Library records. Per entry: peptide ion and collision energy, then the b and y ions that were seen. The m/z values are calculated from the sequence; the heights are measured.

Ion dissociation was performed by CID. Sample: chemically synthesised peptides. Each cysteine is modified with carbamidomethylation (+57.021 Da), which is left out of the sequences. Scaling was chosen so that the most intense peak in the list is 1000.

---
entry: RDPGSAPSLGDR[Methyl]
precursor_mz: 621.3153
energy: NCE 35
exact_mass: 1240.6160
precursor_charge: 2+
peak_list:
  189.135: 110  # y1
  272.135: 460  # b2
  329.680: 10  # y6^2
  361.183: 10  # y3
  369.188: 10  # b3
  426.210: 20  # b4
  469.738: 20  # b10^2
  474.267: 20  # y4
  485.751: 30  # y10^2
  513.242: 30  # b5
  543.265: 10  # y11^2
  561.299: 20  # y5
  584.279: 130  # b6
  658.352: 80  # y6
  729.389: 40  # y7
  768.363: 30  # b8
  816.421: 20  # y8
  873.442: 20  # y9
  881.448: 50  # b9
  938.469: 20  # b10
  970.495: 1000  # y10
  1053.496: 440  # b11
  1085.522: 50  # y11

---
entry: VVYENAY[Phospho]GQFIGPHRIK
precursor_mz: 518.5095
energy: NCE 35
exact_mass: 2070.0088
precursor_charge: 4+
peak_list:
  199.144: 90  # b2
  217.475: 20  # y5^3
  260.197: 80  # y2
  277.182: 10  # y4^2
  325.708: 10  # y5^2
  354.219: 80  # y6^2
  362.207: 60  # b3
  365.886: 20  # y9^3
  384.893: 70  # y10^3
  410.761: 110  # y7^2
  416.298: 50  # y3
  465.903: 180  # y11^3
  484.295: 420  # y8^2
  489.582: 480  # y12^3
  491.250: 70  # b4
  527.596: 60  # y13^3
  548.325: 80  # y9^2
  553.357: 20  # y4
  570.610: 20  # y14^3
  576.835: 650  # y10^2
  604.614: 10  # b15^3
  605.293: 170  # b5
  624.965: 1000  # y15^3
  642.308: 70  # b16^3
  650.410: 30  # y5
  657.987: 60  # y16^3
  676.330: 140  # b6
  698.350: 330  # y11^2
  733.869: 50  # y12^2
  790.890: 30  # y13^2
  820.515: 20  # y7
  919.360: 20  # b7

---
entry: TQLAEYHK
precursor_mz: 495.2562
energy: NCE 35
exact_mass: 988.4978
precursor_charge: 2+
peak_list:
  147.113: 10  # y1
  230.114: 530  # b2
  284.172: 30  # y2
  343.198: 170  # b3
  380.703: 20  # y6^2
  414.235: 40  # b4
  444.732: 50  # y7^2
  447.235: 110  # y3
  543.277: 30  # b5
  576.278: 110  # y4
  647.315: 480  # y5
  706.341: 10  # b6
  760.399: 1000  # y6
  843.400: 80  # b7